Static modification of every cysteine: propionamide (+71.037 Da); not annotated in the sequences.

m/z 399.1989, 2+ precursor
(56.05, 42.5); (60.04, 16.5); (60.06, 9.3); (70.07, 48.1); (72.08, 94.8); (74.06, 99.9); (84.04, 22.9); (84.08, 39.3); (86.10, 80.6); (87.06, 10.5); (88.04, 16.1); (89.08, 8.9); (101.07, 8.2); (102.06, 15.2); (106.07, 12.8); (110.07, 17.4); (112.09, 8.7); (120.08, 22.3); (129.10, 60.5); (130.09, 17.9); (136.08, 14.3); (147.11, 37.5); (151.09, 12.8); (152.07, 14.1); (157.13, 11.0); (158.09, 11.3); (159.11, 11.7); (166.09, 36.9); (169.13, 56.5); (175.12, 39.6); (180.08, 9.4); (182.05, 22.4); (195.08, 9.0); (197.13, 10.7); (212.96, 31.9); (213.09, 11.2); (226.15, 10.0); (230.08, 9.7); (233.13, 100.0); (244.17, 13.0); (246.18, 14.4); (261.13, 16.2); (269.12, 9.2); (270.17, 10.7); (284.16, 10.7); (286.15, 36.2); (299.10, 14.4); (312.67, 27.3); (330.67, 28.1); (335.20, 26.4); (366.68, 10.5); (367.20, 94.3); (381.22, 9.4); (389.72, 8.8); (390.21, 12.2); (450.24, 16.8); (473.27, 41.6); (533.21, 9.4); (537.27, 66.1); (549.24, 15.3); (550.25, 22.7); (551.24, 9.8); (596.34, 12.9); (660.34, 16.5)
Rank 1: M(+15.99)ISGM(+15.99)VK (good)
PTMs: oxidation on M1 and oxidation on M5
Monoisotopic mass: 796.3823 Da
Backbone bonds with an ion: 4 of 6
Peak identities: a2 (233.13); immonium V (72.08); p-CH4SO++ (367.20); immonium L/I (86.10); y5 (537.27); y1-H2O (129.10); y5-CH4SO (473.27); immonium K-NH3 (84.08); y1 (147.11); y1-NH3 (130.09); y4 (450.24); immonium S (60.04); b2 (261.13); y2 (246.18); b2-CH4SO (197.13); b3-CH4SO (284.16)

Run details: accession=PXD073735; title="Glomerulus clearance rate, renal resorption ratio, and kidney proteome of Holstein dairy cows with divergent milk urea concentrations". Species of origin: Bos taurus. Sample details: strain: German Holstein; material: kidney cortex and medulla; medium: total mixed ration, 15% crude protein. Protease for the digest: trypsin. Analysis was carried out on Q Exactive HF.